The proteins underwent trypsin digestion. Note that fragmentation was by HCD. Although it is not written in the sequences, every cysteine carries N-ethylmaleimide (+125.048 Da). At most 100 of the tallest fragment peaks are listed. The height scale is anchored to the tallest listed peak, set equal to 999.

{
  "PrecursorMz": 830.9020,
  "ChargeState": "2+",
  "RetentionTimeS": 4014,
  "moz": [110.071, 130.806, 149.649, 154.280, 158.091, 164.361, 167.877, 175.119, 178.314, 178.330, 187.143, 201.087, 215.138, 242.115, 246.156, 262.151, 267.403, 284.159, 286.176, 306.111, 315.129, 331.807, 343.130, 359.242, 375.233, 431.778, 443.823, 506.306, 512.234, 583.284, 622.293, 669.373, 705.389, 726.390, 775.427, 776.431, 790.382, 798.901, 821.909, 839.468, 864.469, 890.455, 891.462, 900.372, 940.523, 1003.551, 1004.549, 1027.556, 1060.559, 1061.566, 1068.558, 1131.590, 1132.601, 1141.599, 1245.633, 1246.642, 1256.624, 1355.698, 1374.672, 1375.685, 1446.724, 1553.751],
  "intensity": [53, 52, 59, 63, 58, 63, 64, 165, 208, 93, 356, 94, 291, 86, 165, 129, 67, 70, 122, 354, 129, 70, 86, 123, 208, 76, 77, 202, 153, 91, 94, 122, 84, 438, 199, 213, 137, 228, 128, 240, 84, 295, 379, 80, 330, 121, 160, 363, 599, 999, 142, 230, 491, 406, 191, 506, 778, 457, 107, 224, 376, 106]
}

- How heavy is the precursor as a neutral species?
  Mass (neutral) 1659.789 Da, computed as (m/z − 1.00728) × 2.

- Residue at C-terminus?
  Arginine, R.

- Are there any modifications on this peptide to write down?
  Yes. Mods: oxidation on M3.

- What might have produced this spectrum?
  TGM[+15.9949]VDNSTLGYFIAR, secure, 99%

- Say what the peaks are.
  158.091,y1-NH3+
175.119,y1+
242.115,b3-CH4SO+
246.156,y2+
306.111,b3+
359.242,y3+
506.306,y4+
669.373,y5+
726.390,y6+
798.901,precursor-CH4SO++
839.468,y7+
940.523,y8+
1027.556,y9+
1141.599,y10+
1256.624,y11+
1355.698,y12+

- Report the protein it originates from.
  glycine--tRNA ligase (AAT19DRAFT_15504, A0A2T0A7F7, Rhodotorula toruloides), residues 397 to 411 (not unique: other genes encoding it, 3).

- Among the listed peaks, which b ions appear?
  b3.

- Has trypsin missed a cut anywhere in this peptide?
  Zero.